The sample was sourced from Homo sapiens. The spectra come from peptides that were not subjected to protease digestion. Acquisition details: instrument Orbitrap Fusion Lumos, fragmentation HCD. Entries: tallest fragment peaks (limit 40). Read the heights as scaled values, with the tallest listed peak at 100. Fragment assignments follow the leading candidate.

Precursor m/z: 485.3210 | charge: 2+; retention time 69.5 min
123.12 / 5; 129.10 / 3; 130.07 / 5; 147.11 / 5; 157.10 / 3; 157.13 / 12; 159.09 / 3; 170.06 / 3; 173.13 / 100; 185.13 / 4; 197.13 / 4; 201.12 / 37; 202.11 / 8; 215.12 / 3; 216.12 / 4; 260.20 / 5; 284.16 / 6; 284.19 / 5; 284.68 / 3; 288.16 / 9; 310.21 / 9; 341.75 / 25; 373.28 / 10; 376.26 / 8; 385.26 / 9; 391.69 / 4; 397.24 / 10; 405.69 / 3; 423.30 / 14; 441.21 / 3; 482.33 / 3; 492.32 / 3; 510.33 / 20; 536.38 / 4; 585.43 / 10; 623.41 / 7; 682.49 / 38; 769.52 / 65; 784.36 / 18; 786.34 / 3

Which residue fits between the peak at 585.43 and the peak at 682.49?
A gap of 97.06 fits proline (P), residue mass 97.05.

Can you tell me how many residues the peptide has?
9 amino acid residues.

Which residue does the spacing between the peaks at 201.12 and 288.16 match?
Difference 87.04, in line with serine (S) (residue mass 87.03).

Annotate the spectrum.
147.11 = y1 | 260.20 = y2 | 373.28 = y3 | 585.43 = y5 | 682.49 = y6 | 341.75 = y6^2 | 769.52 = y7 | 385.26 = y7^2 | 201.12 = b2 | 288.16 = b3 | 129.10 = y1-18 | 376.26 = y7-18^2 | 173.13 = a2 | 197.13 = internal-PV | 284.16 = internal-SPV | 310.21 = internal-PVI | 397.24 = internal-LSPV | 423.30 = internal-PVIL | 536.38 = internal-PVILI

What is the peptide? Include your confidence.
SLSPVILIK
Confidence: 0.99
Also possible: none in contention

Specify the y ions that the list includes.
y1, y2, y3, y5, y6 and y7.

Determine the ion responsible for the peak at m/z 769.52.
Peak m/z 769.52 -> y7: the last 7 residues (SPVILIK), charge 1+.

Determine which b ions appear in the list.
b2 and b3.